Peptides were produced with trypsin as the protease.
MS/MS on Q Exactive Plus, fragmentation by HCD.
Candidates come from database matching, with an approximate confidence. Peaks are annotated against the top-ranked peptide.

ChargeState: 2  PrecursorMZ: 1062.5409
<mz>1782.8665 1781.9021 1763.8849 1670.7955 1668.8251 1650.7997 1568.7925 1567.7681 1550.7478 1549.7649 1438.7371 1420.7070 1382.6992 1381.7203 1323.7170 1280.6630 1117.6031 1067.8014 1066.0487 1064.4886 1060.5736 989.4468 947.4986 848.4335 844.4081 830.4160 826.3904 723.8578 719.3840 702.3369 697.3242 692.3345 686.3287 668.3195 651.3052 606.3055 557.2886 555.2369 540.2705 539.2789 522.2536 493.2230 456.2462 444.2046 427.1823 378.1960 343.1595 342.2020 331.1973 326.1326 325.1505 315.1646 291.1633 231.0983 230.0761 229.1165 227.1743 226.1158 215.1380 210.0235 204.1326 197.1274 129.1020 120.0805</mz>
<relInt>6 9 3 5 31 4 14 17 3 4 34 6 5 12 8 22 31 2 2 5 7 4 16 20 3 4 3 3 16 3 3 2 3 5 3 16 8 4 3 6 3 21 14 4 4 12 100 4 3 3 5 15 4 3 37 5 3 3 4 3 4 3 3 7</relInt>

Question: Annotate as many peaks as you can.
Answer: 204.1326 -> y2, 291.1633 -> y3, 378.1960 -> y4, 493.2230 -> y5, 606.3055 -> y6, 719.3840 -> y7, 848.4335 -> y8, 947.4986 -> y9, 1060.5736 -> y10, 1117.6031 -> y11, 1280.6630 -> y12, 1381.7203 -> y13, 1438.7371 -> y14, 1567.7681 -> y15, 1668.8251 -> y16, 1781.9021 -> y17, 230.0761 -> b2, 343.1595 -> b3, 456.2462 -> b4, 557.2886 -> b5, 686.3287 -> b6, 844.4081 -> b8, 1064.4886 -> b10, 129.1020 -> y1-H2O, 830.4160 -> y8-H2O, 1420.7070 -> y14-H2O, 1549.7649 -> y15-H2O, 1550.7478 -> y15-NH3, 1650.7997 -> y16-H2O, 1763.8849 -> y17-H2O, 325.1505 -> b3-H2O, 326.1326 -> b3-NH3, 539.2789 -> b5-H2O, 540.2705 -> b5-NH3, 668.3195 -> b6-H2O, 826.3904 -> b8-H2O, 989.4468 -> b9-H2O, 315.1646 -> a3, 197.1274 -> int LT-H2O, 215.1380 -> int LT, 227.1743 -> int LL, 229.1165 -> int DL, 231.0983 -> int TE, 342.2020 -> int DLL

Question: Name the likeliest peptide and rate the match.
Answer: NDLLTEGTYGLVELLDSSGK
How sure: very high, 99%

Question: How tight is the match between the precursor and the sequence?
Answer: Against the calculated m/z of 1062.5390, the error is +1.8 ppm.

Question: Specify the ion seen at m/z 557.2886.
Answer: At m/z 557.2886: b5, corresponding to the first 5 residues (NDLLT), charge 1+.